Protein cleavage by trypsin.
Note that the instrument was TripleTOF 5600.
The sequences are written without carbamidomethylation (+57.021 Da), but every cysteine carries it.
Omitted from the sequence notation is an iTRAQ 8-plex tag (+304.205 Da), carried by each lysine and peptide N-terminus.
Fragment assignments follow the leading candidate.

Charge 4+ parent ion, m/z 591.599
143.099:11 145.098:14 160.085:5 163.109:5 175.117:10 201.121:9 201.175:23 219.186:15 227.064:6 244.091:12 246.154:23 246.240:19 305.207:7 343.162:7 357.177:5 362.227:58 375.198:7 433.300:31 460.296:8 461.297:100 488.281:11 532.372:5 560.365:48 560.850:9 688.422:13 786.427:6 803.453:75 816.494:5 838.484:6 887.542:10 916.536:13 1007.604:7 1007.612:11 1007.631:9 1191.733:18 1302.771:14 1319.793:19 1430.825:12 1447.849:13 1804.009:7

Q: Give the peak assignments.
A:
mz,ion
175.117,y1
246.154,y2
375.198,y3
488.281,y4
1007.612,y6
560.850,y7++
1191.733,y8
1319.793,y9
1447.849,y10
838.484,y12++
1804.009,y13
362.227,b1
461.297,b2
560.365,b3
688.422,b4
803.453,b5
916.536,b6
1302.771,y9-NH3
1430.825,y10-NH3
786.427,b5-NH3
433.300,a2
532.372,a3
201.121,int IS
244.091,int QD
343.162,int VQD
357.177,int QDL

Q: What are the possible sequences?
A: GVVQDLQQAISKLEAR (very high)

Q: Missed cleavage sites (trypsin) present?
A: 1, namely after K12.

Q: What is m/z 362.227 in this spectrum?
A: m/z: 362.227 | Ion: b1 | Description: the first residue (G), charge 1+

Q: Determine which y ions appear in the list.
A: y1, y2, y3, y4, y6, y7, y8, y9, y10, y12 and y13.